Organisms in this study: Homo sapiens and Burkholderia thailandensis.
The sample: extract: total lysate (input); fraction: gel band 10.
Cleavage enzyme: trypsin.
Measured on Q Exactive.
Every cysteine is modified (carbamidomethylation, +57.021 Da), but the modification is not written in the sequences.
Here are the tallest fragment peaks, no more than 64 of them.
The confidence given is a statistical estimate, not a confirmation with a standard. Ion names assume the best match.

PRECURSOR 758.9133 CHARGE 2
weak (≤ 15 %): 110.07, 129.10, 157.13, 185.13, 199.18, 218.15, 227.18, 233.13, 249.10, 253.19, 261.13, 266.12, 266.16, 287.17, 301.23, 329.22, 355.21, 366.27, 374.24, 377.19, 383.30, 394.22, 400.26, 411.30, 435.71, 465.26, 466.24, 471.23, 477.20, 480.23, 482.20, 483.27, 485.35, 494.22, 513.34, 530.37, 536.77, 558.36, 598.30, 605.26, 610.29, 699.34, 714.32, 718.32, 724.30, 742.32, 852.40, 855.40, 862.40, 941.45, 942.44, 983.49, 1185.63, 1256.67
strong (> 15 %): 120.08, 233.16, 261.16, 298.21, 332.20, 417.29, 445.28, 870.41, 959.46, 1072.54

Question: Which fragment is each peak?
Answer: 218.15 is y(2), 355.21 is y(3), 483.27 is y(4), 598.30 is y(5), 699.34 is y(6), 862.40 is y(7), 959.46 is y(8), 480.23 is y(8)^2, 1072.54 is y(9), 536.77 is y(9)^2, 1185.63 is y(10), 1256.67 is y(11), 261.16 is b(2), 332.20 is b(3), 445.28 is b(4), 558.36 is b(5), 465.26 is y(4)-H2O, 466.24 is y(4)-NH3, 941.45 is y(8)-H2O, 942.44 is y(8)-NH3, 471.23 is y(8)-H2O^2, 233.16 is a(2), 417.29 is a(4), 530.37 is a(5), 157.13 is int. LA-CO, 185.13 is int. LA, 199.18 is int. LL-CO, 227.18 is int. LL, 266.12 is int. QH, 266.16 is int. HK, 298.21 is int. LAL, 394.22 is int. QHK, 411.30 is int. LALL, 477.20 is int. PYTD, 482.20 is int. TDQH, 605.26 is int. PYTDQ, 742.32 is int. PYTDQH, 110.07 is imm H, 120.08 is imm F

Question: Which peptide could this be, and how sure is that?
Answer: FLALLPYTDQHKA
P(correct): 99%

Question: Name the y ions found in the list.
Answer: y2, y3, y4, y5, y6, y7, y8, y9, y10 and y11.

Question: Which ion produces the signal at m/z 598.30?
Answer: Peak at m/z 598.30, assigned y(5): the last 5 residues (DQHKA), charge 1+.

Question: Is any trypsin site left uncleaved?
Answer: Cleavage did not occur after K12; the total is 1.

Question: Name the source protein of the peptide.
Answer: Small ribosomal subunit protein bS18 (rpsR, Q2SWJ7, Burkholderia thailandensis), residues 79 to 91.